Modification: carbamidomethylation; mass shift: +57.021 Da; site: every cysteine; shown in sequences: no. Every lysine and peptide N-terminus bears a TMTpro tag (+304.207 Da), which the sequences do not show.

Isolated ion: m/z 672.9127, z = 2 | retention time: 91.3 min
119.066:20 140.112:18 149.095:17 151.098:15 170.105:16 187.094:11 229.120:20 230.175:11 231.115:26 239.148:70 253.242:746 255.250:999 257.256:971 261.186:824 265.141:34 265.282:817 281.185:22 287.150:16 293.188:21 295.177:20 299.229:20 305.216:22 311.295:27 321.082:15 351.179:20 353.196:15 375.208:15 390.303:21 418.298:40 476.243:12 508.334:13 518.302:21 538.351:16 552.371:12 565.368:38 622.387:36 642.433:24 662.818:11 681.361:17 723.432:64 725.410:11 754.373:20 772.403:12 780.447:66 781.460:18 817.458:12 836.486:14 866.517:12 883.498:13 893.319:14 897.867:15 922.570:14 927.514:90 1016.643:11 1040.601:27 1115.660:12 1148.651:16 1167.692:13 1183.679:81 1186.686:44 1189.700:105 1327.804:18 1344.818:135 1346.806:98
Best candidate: LFGTGGGK
Reliability: 0.90
PTMs: only the fixed ones
Elemental formula: C49[13C]14H103N11[15N]4O16
Monoisotopic mass: 1343.8058 Da
Precursor mass error: +3.7 ppm
From protein: Charged multivesicular body protein 4B (Chmp4b, A0A3L7HDT3)
Location: 7-14
Species: Cricetulus griseus
Order taken from the database: G7-K8
Peaks accounted for: 390.303 -> a1, 418.298 -> b1, 508.334 -> y2, 565.368 -> b2, 622.387 -> b3, 723.432 -> b4, 780.447 -> b5, 927.514 -> y7

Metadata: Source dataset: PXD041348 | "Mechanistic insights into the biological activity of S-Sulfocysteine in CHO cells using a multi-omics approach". The sample comes from Cricetulus griseus. Experimental condition: run type: fraction series; strain: CHO-K1 GS; material: cells; extract: tryptic peptides, high pH reversed-phase fraction; fraction: fraction 4. Peptides were produced with trypsin as the protease. Spectrometer: timsTOF Pro.